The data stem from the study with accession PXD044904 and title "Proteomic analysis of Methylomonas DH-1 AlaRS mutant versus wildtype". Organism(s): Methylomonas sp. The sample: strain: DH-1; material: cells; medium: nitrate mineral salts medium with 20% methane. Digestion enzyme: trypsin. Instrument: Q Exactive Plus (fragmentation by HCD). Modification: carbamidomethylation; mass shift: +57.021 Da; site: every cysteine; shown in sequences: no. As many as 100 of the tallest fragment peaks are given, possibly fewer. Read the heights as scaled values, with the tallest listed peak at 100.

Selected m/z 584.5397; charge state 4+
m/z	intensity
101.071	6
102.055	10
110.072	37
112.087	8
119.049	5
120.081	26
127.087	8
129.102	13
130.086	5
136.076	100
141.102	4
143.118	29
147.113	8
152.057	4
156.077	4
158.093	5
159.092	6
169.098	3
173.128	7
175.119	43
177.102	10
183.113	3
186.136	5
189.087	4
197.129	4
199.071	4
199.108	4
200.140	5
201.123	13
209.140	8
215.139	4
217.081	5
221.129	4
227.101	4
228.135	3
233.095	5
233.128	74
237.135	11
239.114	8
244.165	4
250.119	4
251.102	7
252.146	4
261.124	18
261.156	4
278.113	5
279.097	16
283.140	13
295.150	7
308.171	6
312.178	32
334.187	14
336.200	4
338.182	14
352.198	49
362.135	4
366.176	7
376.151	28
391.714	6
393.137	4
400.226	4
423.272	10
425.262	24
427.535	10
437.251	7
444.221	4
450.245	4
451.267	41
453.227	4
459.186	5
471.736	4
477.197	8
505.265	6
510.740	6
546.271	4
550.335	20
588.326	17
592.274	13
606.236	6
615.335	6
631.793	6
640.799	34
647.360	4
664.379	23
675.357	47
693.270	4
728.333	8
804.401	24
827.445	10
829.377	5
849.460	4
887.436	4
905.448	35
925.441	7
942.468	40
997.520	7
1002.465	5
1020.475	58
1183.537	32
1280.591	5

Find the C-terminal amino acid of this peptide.
Arginine (R)

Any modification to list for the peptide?
No.

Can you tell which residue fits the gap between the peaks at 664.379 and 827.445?
Delta = 163.066; match: tyrosine (Y) (residue mass 163.063).

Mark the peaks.
175.119: y1 +R
312.178: y2 +H
425.262: y3 +I
588.326: y4 +Y
675.357: y5 +S
338.182: y5++
804.401: y6 +E
905.448: y7 +T
453.227: y7++
1020.475: y8 +D
510.740: y8++
1183.537: y9 +Y
592.274: y9++
1280.591: y10 +P
640.799: y10++
427.535: y10+++
215.139: b2 +IT
352.198: b3 +H
451.267: b4 +V
550.335: b5 +V
664.379: b6 +N
827.445: b7 +Y
942.468: b8 +D
471.736: b8++
158.093: y1-NH3
295.150: y2-NH3
887.436: y7-H2O
444.221: y7-H2O++
1002.465: y8-H2O
631.793: y10-H2O++
197.129: b2-H2O
334.187: b3-H2O
925.441: b8-NH3
423.272: a4
189.087: int. DT-CO
199.071: int. DT-H2O
209.140: int. HV-CO
217.081: int. DT
233.128: int. PY-CO
237.135: int. HV
239.114: int. TH
250.119: int. NY-CO
251.102: int. SY
261.124: int. PY
278.113: int. NY
279.097: int. YD
336.200: int. HVV
376.151: int. PYD
437.251: int. THVV
450.245: int. HVVN
477.197: int. PYDT
606.236: int. PYDTE
693.270: int. PYDTES
102.055: E immonium
110.072: H immonium
112.087: R-NH3 immonium
136.076: Y immonium

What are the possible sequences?
ITHVVNYDIPYDTESYIHR (99%)

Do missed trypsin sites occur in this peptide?
There are none.

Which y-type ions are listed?
y1, y2, y3, y4, y5, y6, y7, y8, y9 and y10.